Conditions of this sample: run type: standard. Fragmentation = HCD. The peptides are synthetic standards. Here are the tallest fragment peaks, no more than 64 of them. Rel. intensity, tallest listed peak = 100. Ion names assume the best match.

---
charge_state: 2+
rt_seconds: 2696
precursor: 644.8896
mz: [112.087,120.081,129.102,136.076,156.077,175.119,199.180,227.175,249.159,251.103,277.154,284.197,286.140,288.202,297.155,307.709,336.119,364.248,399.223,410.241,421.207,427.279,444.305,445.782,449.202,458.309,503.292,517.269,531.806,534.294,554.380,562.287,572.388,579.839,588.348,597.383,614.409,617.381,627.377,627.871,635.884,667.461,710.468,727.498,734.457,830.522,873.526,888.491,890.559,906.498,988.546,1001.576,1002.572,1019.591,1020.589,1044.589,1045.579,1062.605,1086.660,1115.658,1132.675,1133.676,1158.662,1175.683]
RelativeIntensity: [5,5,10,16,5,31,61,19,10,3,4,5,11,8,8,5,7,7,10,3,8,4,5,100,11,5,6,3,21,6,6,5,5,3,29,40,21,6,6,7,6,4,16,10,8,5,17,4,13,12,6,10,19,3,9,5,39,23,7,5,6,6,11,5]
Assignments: 175.12 is y1 +R, 288.20 is y2 +L, 444.31 is y3 +R, 614.41 is y5 +GI, 307.71 is y5^2, 727.50 is y6 +I, 364.25 is y6^2, 890.56 is y7 +Y, 445.78 is y7^2, 503.29 is y8^2 +D, 1062.61 is y9 +G, 531.81 is y9^2, 1175.68 is y10 +L, 588.35 is y10^2, 227.18 is b2 +LL, 284.20 is b3 +G, 399.22 is b4 +D, 562.29 is b5 +Y, 1001.58 is b9, 427.28 is y3-17, 597.38 is y5-17, 710.47 is y6-17, 873.53 is y7-17, 1044.59 is y9-18, 1045.58 is y9-17, 1158.66 is y10-17, 579.84 is y10-17^2, 199.18 is a2, 534.29 is a5, 635.88 is p-18^2, 249.16 is internal YI-28, 277.15 is internal YI, 286.14 is internal LGD, 336.12 is internal GDY, 449.20 is internal LGDY, 112.09 is imm(R-17), 136.08 is imm(Y)
Putative IDs:
  LLGDYIGIRLR (confidence 99%)
Modifications: none
Elemental formula: C59H101N17O15
Calculated monoisotopic mass: 1287.7663 Da
Precursor error: -1.3 ppm
Matched intensity: 78%
Bond coverage: 9 of 10
Neutral mass: 1287.765 Da
Order not fixed by the main ion series: G7-I8